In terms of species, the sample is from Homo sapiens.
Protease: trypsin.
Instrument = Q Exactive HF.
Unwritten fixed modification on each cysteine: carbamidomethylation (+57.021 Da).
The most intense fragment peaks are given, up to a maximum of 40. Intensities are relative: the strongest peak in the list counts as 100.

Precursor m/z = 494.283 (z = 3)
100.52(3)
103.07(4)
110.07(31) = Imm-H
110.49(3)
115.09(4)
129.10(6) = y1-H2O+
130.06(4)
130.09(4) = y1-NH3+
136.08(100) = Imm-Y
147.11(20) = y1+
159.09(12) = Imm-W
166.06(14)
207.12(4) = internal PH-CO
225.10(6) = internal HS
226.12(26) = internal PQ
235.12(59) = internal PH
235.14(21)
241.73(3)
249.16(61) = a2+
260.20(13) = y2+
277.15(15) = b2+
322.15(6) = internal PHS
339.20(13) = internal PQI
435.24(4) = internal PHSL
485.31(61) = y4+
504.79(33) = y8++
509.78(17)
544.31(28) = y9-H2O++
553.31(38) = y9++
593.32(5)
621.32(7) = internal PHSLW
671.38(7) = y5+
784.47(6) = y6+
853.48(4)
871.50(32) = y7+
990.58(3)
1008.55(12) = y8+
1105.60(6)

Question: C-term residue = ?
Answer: The residue is lysine (K).

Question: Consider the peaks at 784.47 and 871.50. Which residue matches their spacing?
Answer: The difference is 87.03, which corresponds to serine (S), residue mass 87.03.

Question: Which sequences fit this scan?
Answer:
* LYVPHSLWPQIK, very high, 99%

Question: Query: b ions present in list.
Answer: b2.

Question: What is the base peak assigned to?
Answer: At m/z 136.08 the ion is Imm-Y, which denotes the immonium ion of tyrosine.

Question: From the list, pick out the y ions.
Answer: y1, y2, y4, y5, y6, y7, y8 and y9.